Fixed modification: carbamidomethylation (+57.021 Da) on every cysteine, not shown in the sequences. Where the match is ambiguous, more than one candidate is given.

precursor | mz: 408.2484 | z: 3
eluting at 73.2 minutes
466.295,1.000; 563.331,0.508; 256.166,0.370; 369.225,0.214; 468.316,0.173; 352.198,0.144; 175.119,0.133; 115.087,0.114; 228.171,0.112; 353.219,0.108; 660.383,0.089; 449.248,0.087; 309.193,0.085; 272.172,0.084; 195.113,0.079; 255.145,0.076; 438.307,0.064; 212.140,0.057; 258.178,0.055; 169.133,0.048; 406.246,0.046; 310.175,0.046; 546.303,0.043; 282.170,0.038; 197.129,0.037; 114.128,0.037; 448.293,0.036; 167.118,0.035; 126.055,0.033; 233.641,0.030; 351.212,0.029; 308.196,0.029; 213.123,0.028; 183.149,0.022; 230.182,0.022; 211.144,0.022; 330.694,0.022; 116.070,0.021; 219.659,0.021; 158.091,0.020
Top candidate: [+28.0313]-NLPLPPPPPPR
P(correct): 90%
Modified residues: dimethylation on the N-terminus
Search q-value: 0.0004
Neutral mass: 1221.723 Da
Stretches of unproven order: N1-L2, L4-P5
Identified fragments:
466.295,1.000 (?); 563.331,0.508 (y5); 256.166,0.370 (b2); 369.225,0.214 (y3); 468.316,0.173 (?); 352.198,0.144 (y3-NH3); 175.119,0.133 (y1); 115.087,0.114 (a1); 228.171,0.112 (a2); 353.219,0.108 (b3); 660.383,0.089 (y6); 449.248,0.087 (y4-NH3); 309.193,0.085 (?); 272.172,0.084 (y2); 195.113,0.079 (internal PP); 255.145,0.076 (y2-NH3); 438.307,0.064 (?); 212.140,0.057 (?); 258.178,0.055 (?); 169.133,0.048 (?); 406.246,0.046 (?); 310.175,0.046 (?); 546.303,0.043 (y5-NH3); 282.170,0.038 (y5^2); 197.129,0.037 (?); 114.128,0.037 (?); 448.293,0.036 (b4-H2O); 167.118,0.035 (internal PP-CO); 126.055,0.033 (?); 233.641,0.030 (y4^2); 351.212,0.029 (y3-H2O); 308.196,0.029 (internal PLP); 213.123,0.028 (?); 183.149,0.022 (internal LP-CO); 230.182,0.022 (?); 211.144,0.022 (internal LP); 330.694,0.022 (y6^2); 116.070,0.021 (?); 219.659,0.021 (?); 158.091,0.020 (y1-NH3)

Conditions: The biological material was derived from Mus musculus. Sample details: strain: C57BL/6; material: primary cortical neurons (embryonic, 7 days in vitro); medium: neurobasal medium with B27; extract: N-terminal peptide enrichment (TAILS); fraction: fraction 1. Protein digestion was performed with trypsin. The instrument was LTQ Orbitrap, and the fragmentation method was HCD.